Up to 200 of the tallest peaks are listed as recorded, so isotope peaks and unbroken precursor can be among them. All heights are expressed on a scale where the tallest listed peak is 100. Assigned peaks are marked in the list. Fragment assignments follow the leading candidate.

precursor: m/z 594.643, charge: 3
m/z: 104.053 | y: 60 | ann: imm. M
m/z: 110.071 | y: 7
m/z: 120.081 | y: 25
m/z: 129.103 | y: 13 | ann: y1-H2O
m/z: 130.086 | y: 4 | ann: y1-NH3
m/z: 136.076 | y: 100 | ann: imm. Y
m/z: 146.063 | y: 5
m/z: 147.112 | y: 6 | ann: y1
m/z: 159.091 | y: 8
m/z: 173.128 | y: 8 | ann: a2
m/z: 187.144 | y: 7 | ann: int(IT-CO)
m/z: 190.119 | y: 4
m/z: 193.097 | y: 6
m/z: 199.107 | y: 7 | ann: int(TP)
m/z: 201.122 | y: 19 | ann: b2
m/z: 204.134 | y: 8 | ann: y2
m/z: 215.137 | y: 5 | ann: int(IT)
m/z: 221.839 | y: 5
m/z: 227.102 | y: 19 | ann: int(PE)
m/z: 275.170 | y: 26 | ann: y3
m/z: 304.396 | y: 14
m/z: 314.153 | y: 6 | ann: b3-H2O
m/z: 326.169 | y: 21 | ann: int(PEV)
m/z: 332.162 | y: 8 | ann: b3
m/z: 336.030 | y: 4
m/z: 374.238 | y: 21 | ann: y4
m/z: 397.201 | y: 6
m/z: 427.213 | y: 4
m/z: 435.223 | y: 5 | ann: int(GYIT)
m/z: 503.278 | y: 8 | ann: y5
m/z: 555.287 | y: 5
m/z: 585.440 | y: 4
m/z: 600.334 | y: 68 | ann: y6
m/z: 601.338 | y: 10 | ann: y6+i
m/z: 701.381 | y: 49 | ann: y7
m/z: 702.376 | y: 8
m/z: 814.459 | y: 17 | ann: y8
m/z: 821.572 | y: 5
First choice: ISMLATMGYITPEVAGK, 99%
Modified residues: none
Theoretical neutral mass: 1780.9103 Da
Matched intensity: 82%
Cleavages seen: 10 of 16
Order not shown by the fragments: I1-S2, L4-Y9

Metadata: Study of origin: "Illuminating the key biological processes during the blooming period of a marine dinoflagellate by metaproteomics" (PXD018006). Sample from Prorocentrum donghaiense. Sample conditions: material: cells (field phytoplankton); setting: coastal sea, dinoflagellate bloom area; extract: tryptic peptides, high-pH reversed-phase fraction. Protease used: trypsin. Instrument: Q Exactive HF (fragmentation by HCD).